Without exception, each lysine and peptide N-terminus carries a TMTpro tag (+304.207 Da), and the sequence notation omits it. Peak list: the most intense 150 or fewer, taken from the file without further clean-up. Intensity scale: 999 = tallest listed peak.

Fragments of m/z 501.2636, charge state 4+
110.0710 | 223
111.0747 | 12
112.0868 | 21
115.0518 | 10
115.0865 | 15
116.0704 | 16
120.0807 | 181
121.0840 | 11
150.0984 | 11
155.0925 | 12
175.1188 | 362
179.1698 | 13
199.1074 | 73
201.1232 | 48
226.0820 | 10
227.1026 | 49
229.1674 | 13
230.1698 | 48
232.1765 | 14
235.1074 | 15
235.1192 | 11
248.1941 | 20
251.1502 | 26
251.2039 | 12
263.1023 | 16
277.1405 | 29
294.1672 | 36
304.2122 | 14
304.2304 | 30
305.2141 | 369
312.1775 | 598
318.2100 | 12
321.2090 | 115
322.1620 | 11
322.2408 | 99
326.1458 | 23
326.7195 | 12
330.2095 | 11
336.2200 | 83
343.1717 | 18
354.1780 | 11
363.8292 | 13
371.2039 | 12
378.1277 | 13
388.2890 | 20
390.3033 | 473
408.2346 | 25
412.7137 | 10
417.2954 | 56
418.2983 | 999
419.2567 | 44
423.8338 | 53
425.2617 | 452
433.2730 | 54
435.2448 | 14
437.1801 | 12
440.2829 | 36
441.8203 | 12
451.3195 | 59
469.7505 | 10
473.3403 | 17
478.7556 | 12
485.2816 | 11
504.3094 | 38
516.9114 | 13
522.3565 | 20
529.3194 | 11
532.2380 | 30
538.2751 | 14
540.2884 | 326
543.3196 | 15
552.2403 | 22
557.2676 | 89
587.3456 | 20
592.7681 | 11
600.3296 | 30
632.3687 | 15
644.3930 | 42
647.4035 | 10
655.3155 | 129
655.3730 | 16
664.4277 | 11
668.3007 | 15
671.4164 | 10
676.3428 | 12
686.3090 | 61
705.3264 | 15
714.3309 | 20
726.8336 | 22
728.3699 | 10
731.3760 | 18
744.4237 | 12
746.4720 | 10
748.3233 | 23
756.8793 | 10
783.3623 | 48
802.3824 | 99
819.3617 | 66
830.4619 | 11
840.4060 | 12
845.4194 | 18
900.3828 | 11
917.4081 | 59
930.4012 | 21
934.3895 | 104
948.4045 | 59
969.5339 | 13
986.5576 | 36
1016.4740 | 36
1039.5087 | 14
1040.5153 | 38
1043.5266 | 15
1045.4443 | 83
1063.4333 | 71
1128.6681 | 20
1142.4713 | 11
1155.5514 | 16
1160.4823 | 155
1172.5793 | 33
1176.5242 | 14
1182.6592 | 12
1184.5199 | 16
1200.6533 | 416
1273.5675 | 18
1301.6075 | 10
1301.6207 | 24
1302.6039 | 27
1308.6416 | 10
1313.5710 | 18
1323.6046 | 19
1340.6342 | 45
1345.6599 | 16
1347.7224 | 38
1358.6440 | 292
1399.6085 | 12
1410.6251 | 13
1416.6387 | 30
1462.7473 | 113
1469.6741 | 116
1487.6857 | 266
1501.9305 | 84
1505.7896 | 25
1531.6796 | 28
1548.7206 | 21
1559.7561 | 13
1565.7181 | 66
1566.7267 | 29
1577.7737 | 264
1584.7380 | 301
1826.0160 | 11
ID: IPEGERVDFDDIHR
Confidence: firm, 99%
Modifications: only the fixed ones; Formula: C81[13C]7H137N23[15N]2O28; Mass error: +0.6 ppm; Bond coverage: 13 of 13; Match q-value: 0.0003; Protein match: Troponin T, slow skeletal muscle (Tnnt1, O88346); Location: 55-68; Organism: Mus musculus; Measured neutral mass: 2001.025 Da; Residues the ladder does not order: none
Identified fragments: y1 at 175.1188; y2 at 312.1775; y3 at 425.2617; y4 at 540.2884; y5 at 655.3155; y6 at 802.3824; y7 at 917.4081; y8 at 1016.4740; y9 at 1172.5793; y10 at 1301.6207; y11 at 1358.6440; y12 at 1487.6857; y13 at 1584.7380; b1 at 418.2983; b3 at 644.3930; b5 at 830.4619; b6 at 986.5576; b7(2+) at 543.3196; b8 at 1200.6533; b9 at 1347.7224; b10 at 1462.7473; b11 at 1577.7737; y2-H2O at 294.1672; y3-NH3 at 408.2346; y7-NH3 at 900.3828; y9-NH3 at 1155.5514; y11-H2O at 1340.6342; y12-H2O at 1469.6741; b6-NH3 at 969.5339; b11-H2O at 1559.7561; a1 at 390.3033; internal-PE-CO at 199.1074; internal-PE at 227.1026; internal-DF-CO at 235.1074; internal-IH at 251.1502; internal-DF at 263.1023; internal-GER at 343.1717; internal-RVD at 371.2039; internal-DFD at 378.1277; imm(H) at 110.0710; imm(R-NH3) at 112.0868; imm(F) at 120.0807; cleaved tag at 305.2141; imm(H) 13C at 111.0747; imm(F) 13C at 121.0840

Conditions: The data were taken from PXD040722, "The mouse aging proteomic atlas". Sample species: Mus musculus. The sample: strain: C57BL/6J; genotype: wild type; mixed in run: ages 6, 15, 24 and 30 months. Protease used: trypsin. Data were collected on Orbitrap Fusion Lumos.